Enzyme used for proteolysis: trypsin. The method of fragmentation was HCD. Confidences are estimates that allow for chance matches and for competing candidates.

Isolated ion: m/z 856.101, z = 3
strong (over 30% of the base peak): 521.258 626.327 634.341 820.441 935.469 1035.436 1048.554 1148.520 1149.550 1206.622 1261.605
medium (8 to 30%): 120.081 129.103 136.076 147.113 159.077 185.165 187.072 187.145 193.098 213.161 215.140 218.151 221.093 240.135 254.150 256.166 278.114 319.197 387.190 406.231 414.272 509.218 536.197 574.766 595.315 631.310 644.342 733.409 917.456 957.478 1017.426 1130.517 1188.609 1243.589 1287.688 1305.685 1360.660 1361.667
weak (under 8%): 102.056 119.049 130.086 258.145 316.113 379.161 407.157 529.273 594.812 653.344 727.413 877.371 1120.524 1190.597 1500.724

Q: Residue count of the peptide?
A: It has 27 residues.

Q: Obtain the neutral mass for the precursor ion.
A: Taking the proton mass 1.00728 off the m/z and then multiplying by 3 gives 2565.281 Da.

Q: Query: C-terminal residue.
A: K = lysine.

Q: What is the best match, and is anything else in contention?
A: GYGEEGGGGLTGLLVGTLDSVLDSTAK [0.99]

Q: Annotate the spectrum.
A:
mz,ion
147.113,y1
218.151,y2
319.197,y3
406.231,y4
521.258,y5
634.341,y6
733.409,y7
820.441,y8
935.469,y9
1048.554,y10
1206.622,y12
1305.685,y13
653.344,y13²⁺
221.093,b2
278.114,b3
407.157,b4
536.197,b5
877.371,b10
1035.436,b12
1148.520,b13
1261.605,b14
129.103,y1-H2O
130.086,y1-NH3
917.456,y9-H2O
1188.609,y12-H2O
594.812,y12-H2O²⁺
1287.688,y13-H2O
644.342,y13-H2O²⁺
1017.426,b12-H2O
1130.517,b13-H2O
1243.589,b14-H2O
1500.724,b17-H2O
193.098,a2
379.161,a4
1120.524,a13
159.077,internal TG
185.165,internal LV-CO
187.072,internal GE
187.145,internal LT-CO
213.161,internal LV
215.140,internal LT
240.135,internal VGT-H2O
258.145,internal VGT
316.113,internal GEE
387.190,internal GTLD
102.056,imm E
136.076,imm Y
595.315,y12-H2O²⁺ isotope
Apparently also in the isolation window: AALIMQVLQLTADQIAM[Oxidation]LPPEQR [z=3] - b3 256.166, y4 529.273, y5 626.327, b7 727.413, y8 957.478